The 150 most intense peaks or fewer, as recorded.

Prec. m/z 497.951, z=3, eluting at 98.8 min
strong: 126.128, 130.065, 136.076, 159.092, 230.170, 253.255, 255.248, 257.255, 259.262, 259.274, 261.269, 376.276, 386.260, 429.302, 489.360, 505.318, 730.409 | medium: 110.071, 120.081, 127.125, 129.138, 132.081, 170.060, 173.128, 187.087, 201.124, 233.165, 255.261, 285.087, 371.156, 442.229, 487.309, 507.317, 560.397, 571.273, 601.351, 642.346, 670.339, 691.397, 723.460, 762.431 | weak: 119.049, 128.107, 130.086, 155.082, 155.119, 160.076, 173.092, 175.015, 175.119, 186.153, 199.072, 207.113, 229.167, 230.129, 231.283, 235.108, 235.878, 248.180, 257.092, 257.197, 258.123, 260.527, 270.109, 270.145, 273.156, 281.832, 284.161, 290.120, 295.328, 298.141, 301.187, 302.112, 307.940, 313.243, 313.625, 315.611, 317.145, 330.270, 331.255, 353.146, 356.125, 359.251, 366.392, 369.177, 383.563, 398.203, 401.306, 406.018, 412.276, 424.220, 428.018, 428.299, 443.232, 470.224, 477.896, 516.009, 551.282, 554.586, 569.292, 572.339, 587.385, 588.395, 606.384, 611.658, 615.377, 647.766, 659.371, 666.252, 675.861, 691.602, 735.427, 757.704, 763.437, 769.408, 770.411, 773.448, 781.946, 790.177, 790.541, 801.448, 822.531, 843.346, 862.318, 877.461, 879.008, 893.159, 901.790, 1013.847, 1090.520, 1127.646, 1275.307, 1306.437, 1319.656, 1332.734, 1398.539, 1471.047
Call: AK[+229.1629]WDAWEK[+229.1629] (99%)
Modifications: a TMT 6/10/11-plex tag on K2 and a TMT 6/10/11-plex tag on K8 | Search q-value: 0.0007 | Stretches of unproven order: A1-K2
What each peak is: 126.128 (tag reporter) | 127.125 (tag reporter) | 129.138 (tag reporter) | 159.092 (imm. W) | 230.170 (whole tag) | 359.251 (y1-NH3) | 376.276 (y1) | 401.306 (a2) | 412.276 (b2-NH3) | 429.302 (b2) | 487.309 (y2-H2O) | 505.318 (y2) | 587.385 (a3) | 615.377 (b3) | 659.371 (internal-K[+229.1629]WD) | 691.397 (y3) | 730.409 (b4) | 762.431 (y4) | 763.437 (y4 isotope) | 773.448 (a5) | 801.448 (b5) | 877.461 (y5)

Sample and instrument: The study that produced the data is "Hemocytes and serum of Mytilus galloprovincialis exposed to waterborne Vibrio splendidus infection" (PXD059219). The biological source of the sample is Mytilus galloprovincialis. The sample: run type: fraction series; material: hemocytes; tmt mix: 5 control and 5 Vibrio splendidus infected pools; fraction: high pH fraction 5. Enzymatic digestion was performed using trypsin. Which instrument? LTQ Orbitrap Elite.